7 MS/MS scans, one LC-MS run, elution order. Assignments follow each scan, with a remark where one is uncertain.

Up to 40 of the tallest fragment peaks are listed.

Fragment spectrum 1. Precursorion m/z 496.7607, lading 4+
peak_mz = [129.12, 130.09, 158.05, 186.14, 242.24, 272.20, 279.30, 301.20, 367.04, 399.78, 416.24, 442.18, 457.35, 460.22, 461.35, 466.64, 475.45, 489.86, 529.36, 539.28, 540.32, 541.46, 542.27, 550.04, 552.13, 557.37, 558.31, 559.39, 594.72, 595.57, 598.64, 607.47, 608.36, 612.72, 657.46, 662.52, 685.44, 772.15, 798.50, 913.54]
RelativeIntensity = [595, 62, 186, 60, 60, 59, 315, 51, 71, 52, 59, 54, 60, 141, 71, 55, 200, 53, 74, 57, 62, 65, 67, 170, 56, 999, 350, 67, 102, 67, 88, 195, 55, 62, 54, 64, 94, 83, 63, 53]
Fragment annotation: 272.20 [y2], 460.22 [y4], 557.37 [y5], 279.30 [y5(2+)], 685.44 [y6], 798.50 [y7], 913.54 [y8], 457.35 [y8(2+)], 550.04 [y10(2+)], 607.47 [y11(2+)], 772.15 [y14(2+)], 186.14 [b2], 529.36 [b5], 539.28 [y5-18], 540.32 [y5-17], 662.52 [y12-18(2+)], 158.05 [a2 or y1-17], 594.72 [y16-18(3+) or y16-17(3+)], 558.31 [y5 iso1]
Top candidate: NAQKSNQN[Deamidated]GKDLKPSTPR (fairly high, 95%)
Chemical formula: C81H138N28O30; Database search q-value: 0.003; Precursor neutral mass: 1983.014 Da; Stretches of unproven order: N1-A2, Q3-K4, N6-Q7, G9-K10, S15-T16, P17-R18

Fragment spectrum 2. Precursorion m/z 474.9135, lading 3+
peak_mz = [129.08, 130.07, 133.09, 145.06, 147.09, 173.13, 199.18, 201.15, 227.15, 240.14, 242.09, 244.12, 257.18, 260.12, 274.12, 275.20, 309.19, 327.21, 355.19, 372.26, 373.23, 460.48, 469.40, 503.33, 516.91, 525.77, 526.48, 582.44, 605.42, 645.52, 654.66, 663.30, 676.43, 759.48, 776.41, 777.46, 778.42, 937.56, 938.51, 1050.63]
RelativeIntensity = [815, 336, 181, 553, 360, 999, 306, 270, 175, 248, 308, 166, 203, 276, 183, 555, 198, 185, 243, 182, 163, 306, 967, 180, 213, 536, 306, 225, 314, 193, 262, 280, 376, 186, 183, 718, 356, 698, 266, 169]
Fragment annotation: 147.09 [y1], 275.20 [y2], 605.42 [y5], 676.43 [y6], 777.46 [y7], 937.56 [y8], 469.40 [y8(2+)], 1050.63 [y9], 525.77 [y9(2+)], 582.44 [y10(2+)], 654.66 [y12(2+)], 173.13 [b2], 260.12 [b3], 129.08 [y1-18], 257.18 [y2-18], 372.26 [y3-18], 759.48 [y7-18], 516.91 [y9-18(2+)], 645.52 [y12-18(2+)], 242.09 [b3-18], 355.19 [b4-18], 145.06 [a2], 778.42 [y7 iso1], 938.51 [y8 iso1]
Top candidate: N[Deamidated]GSLIC[Carbamidomethyl]TASKDKK (fairly high, 90%)
Chemical formula: C58H103N17O22S; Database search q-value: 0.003; Precursor neutral mass: 1421.719 Da; Stretches of unproven order: S9-D11

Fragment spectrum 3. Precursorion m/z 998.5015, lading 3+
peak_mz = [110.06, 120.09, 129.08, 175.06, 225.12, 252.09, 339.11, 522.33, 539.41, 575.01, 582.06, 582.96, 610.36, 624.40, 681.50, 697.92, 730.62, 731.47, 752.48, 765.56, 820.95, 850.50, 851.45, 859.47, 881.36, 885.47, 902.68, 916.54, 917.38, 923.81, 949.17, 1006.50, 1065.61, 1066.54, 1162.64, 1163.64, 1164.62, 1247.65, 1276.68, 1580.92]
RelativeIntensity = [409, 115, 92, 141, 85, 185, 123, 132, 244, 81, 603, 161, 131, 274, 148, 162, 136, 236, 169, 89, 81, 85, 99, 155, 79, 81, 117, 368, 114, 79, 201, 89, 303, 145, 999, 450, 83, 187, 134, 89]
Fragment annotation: 175.06 [y1], 539.41 [y5], 610.36 [y6], 681.50 [y7], 752.48 [y8], 881.36 [y9], 1065.61 [y11], 1162.64 [y12], 582.06 [y12(2+)], 1276.68 [y13], 1247.65 [b13], 624.40 [b13(2+)], 697.92 [b14(2+)], 1580.92 [b16], 859.47 [b17(2+)], 916.54 [b18(2+)], 522.33 [y5-17], 850.50 [b17-18(2+)], 110.06 [Imm-H], 120.09 [Imm-F], 1066.54 [y11 iso1], 1163.64 [y12 iso1]
Top candidate: VSAGR[Dimethyl]GSMSSGLEFVSHNPPSEAAAPPVAR (very low, 30%); else something unlisted (medium, 70%)
Precursor neutral mass: 2992.483 Da

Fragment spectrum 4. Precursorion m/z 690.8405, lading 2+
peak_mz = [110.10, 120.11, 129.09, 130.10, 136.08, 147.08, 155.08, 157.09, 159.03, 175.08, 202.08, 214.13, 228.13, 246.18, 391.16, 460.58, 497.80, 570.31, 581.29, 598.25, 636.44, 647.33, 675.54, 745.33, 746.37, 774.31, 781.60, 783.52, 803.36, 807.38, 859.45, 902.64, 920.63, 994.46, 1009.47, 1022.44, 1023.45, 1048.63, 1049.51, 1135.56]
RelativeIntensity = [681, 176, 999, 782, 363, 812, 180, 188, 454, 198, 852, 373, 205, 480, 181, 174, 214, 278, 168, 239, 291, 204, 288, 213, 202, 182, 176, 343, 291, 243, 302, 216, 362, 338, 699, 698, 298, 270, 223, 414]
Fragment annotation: 147.08 [y1], 246.18 [y2], 636.44 [y6], 783.52 [y7], 920.63 [y8], 1048.63 [y10], 647.33 [y12(2+)], 202.08 [b2], 598.25 [b6], 745.33 [b7], 859.45 [b9], 1022.44 [b10], 1135.56 [b11], 129.09 [y1-18], 228.13 [y2-18], 581.29 [b6-17], 570.31 [a6], 110.10 [Imm-H], 120.11 [Imm-F], 136.08 [Imm-Y], 1023.45 [b10 iso1], 1049.51 [y10 iso1]
Top candidate: SNMGAHFGGYLVK (high, 99%)
Chemical formula: C62H93N17O17S; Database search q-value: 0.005; Precursor neutral mass: 1379.666 Da; Stretches of unproven order: G4-A5

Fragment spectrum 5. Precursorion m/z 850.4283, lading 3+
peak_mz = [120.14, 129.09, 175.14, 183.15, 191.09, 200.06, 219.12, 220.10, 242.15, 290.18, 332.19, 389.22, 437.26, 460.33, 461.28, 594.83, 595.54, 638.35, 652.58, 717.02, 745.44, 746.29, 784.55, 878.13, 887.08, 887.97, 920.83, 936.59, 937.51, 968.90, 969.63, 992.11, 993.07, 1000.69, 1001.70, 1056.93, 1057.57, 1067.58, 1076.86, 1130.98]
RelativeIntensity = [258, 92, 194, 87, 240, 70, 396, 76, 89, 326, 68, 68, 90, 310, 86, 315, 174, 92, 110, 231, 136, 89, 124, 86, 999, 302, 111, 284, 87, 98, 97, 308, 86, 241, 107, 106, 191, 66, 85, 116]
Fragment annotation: 175.14 [y1], 460.33 [y4], 745.44 [y7], 594.83 [y11(2+)], 652.58 [y12(2+)], 887.08 [y16(2+)], 936.59 [y17(2+)], 1000.69 [y18(2+)], 1056.93 [y19(2+)], 1130.98 [y20(2+)], 219.12 [b2], 290.18 [b3], 437.26 [b4], 389.22 [b7(2+)], 878.13 [y16-18(2+)], 191.09 [a2], 717.02 [y13(2+) or b13(2+)], 120.14 [Imm-F], 461.28 [y4 iso1]
Top candidate: AFAFIQVPQDEDARTDAVDSVVR (high, 99%)
Chemical formula: C111H173N31O38; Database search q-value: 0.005; Precursor neutral mass: 2548.263 Da; Stretches of unproven order: A1-F2, P8-E11, A13-D16, A17-D19, S20-V22

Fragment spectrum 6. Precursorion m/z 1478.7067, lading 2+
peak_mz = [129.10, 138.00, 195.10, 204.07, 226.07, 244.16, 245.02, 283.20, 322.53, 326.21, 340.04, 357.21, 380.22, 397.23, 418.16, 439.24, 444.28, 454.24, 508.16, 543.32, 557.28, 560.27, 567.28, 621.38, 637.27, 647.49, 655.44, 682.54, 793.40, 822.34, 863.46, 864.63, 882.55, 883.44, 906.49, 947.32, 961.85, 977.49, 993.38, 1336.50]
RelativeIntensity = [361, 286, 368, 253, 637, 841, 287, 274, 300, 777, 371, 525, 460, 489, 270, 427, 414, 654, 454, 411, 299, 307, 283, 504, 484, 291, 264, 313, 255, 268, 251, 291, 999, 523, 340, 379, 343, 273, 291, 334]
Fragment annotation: 244.16 [y2], 357.21 [y3], 444.28 [y4], 557.28 [y5], 882.55 [y8], 340.04 [b3], 397.23 [b4], 560.27 [b5], 906.49 [b8], 977.49 [b9], 129.10 [y1-18], 226.07 [y2-18], 655.44 [y6-17], 195.10 [b2-17], 380.22 [b4-17], 543.32 [b5-17], 883.44 [y8 iso1]
Top candidate: NPQGYSC[Carbamidomethyl]VAEGAQEEPQVEPLDLSLPK isolated at M+1 (fairly high, 90%)
Chemical formula: C127H199N33O46S; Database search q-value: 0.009; Precursor neutral mass: 2955.399 Da (M+1 peak); Stretches of unproven order: N1-Q3, S6-V8, E10-E19, P20-D22, P26-K27

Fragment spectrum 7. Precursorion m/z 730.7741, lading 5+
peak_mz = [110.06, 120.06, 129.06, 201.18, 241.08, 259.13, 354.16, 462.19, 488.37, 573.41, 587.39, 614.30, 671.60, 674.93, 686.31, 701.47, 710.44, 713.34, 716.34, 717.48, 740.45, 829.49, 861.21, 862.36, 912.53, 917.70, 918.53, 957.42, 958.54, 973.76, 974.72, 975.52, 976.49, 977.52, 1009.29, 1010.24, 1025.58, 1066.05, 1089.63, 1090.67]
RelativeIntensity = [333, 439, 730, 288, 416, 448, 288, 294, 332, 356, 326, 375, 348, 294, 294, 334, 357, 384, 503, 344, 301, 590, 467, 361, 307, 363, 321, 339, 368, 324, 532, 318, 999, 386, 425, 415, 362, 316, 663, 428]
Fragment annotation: 917.70 [y15(2+)], 716.34 [y18(3+)], 573.41 [b5], 701.47 [b6], 976.49 [b9], 110.06 [Imm-H], 977.52 [b9 iso1]
Top candidate: KM[Oxidation]ALIQMGSVEEAVQALIELHNHDLGENHHLR isolated at M+1 (fairly high, 85%); else something unlisted (very low, 15%)
Chemical formula: C156H254N48O49S2; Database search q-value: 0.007; Precursor neutral mass: 3648.834 Da (M+1 peak); Stretches of unproven order: K1-I5, M7-S9, V10-V14, Q15-L17, I18-R32

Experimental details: The sample material stems from Mus musculus. The peptides come from proteins digested with trypsin. Fragment masses are of low resolution, good to about 0.5 m/z.